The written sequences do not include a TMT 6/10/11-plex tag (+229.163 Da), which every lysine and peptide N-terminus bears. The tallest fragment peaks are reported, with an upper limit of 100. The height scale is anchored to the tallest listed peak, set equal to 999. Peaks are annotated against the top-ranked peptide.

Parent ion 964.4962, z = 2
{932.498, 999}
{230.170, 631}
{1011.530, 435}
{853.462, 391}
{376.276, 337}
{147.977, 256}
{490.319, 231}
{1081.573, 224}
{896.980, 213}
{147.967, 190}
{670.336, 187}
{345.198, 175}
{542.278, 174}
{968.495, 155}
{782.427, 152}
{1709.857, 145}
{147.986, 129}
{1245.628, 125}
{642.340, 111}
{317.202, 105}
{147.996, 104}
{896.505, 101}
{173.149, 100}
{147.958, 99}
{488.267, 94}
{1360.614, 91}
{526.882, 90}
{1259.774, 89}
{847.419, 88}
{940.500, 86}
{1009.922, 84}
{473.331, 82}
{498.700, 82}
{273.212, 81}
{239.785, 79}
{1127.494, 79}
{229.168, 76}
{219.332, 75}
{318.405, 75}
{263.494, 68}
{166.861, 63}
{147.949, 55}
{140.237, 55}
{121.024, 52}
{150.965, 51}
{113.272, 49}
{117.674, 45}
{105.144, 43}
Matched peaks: 376.276: y(1); 490.319: y(2); 782.427: y(4); 853.462: y(5); 968.495: y(6); 1081.573: y(7); 345.198: b(1); 847.419: b(5); 542.278: b(3)-CH4SO; 670.336: b(4)-CH4SO; 896.505: b(6)-CH4SO; 1011.530: b(7)-CH4SO; 1245.628: b(9)-CH4SO; 317.202: a(1); 932.498: precursor-CH4SO²⁺; 230.170: whole tag
Best hit: DM[Oxidation]NQILDAYENK
Posterior probability: 0.99
Modified residues: oxidation on M2 | Mass error: +0.8 ppm | Bonds covered: 7 of 11 | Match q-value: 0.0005 | Protein match: Tryptophan--tRNA ligase, cytoplasmic (WARS1, A0A8C0MJL8) | Position in protein: 147-158 | Taxon: Canis lupus | Precursor neutral mass: 1926.978 Da

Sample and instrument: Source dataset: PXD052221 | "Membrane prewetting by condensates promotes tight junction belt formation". The sample was prepared from Canis lupus familiaris. Recorded for this sample: strain: MDCK-II. Digest: trypsin. These spectra were measured on Orbitrap Fusion Lumos.